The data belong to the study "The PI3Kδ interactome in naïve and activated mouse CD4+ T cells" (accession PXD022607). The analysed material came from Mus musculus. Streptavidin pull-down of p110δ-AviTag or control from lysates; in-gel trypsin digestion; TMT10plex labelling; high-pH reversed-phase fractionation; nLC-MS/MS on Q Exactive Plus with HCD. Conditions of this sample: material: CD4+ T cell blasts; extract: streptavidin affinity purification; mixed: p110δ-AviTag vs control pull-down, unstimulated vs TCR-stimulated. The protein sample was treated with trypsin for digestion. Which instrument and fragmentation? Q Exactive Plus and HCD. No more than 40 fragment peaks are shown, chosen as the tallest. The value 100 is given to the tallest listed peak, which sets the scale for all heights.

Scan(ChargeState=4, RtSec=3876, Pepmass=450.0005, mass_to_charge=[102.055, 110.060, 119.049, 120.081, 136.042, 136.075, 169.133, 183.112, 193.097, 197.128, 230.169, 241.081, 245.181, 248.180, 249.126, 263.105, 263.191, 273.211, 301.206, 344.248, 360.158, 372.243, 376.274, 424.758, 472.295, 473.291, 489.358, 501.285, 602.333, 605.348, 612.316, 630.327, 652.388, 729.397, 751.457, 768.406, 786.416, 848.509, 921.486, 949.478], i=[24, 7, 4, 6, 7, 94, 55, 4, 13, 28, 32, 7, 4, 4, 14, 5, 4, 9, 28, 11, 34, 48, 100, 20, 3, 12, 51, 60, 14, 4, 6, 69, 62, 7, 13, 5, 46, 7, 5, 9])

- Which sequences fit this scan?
  [+229.1629]-AAEEVGYPVM[+31.9898]IK[+229.1629]
Conf.: 0.90

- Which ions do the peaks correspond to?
  376.274 y1, 136.075 Y immonium, 630.327 b4, 652.388 y3, 501.285 b3, 169.133 int(PV-CO), 489.358 y2, 372.243 b2, 786.416 b6, 360.158 int(PVM[+31.9898]), 230.169 cleaved tag, 301.206 b1, 197.128 int(PV), 102.055 E immonium, 424.758 y5++, 602.333 a4, 751.457 y4, 473.291 a3, 344.248 a2, 949.478 b7, 273.211 a1, 729.397 b5, 848.509 y5, 612.316 b4-H2O, 768.406 b6-H2O, 263.105 int(VM[+31.9898]), 921.486 a7, 245.181 y2++

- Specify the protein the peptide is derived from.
  Acetyl-CoA carboxylase 1 (Acaca, Q5SWU9), residues 299 to 310.